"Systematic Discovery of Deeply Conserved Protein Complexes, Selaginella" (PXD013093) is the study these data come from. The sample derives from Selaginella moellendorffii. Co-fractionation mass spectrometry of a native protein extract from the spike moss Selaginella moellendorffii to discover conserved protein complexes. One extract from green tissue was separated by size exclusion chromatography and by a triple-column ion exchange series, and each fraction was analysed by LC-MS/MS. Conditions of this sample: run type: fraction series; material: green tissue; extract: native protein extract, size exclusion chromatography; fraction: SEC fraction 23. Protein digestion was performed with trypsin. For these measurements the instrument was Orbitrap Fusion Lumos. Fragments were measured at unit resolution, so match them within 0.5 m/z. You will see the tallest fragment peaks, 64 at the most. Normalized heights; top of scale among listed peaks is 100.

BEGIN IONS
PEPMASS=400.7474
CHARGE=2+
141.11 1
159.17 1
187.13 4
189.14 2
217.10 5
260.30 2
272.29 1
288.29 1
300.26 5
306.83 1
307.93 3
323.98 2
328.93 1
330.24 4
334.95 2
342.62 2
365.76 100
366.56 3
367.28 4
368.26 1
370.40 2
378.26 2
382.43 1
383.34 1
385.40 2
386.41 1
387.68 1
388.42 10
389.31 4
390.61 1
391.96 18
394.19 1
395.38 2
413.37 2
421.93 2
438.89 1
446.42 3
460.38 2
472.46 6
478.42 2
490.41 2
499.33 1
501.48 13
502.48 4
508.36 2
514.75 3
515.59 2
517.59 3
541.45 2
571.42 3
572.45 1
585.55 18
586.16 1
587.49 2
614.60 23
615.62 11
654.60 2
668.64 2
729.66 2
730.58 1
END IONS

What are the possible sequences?
- ADLLQLK 0.98

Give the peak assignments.
614.60 y5, 391.96 prec-H2O^2, 501.48 y4, 615.62 y5 13C, 388.42 y3, 300.26 b3, 187.13 b2, 502.48 y4 13C, 307.93 y5^2, 395.38 b4-H2O, 541.45 b5, 729.66 y6, 413.37 b4, 654.60 b6, 730.58 y6 13C

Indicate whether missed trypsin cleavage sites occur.
No missed cleavages.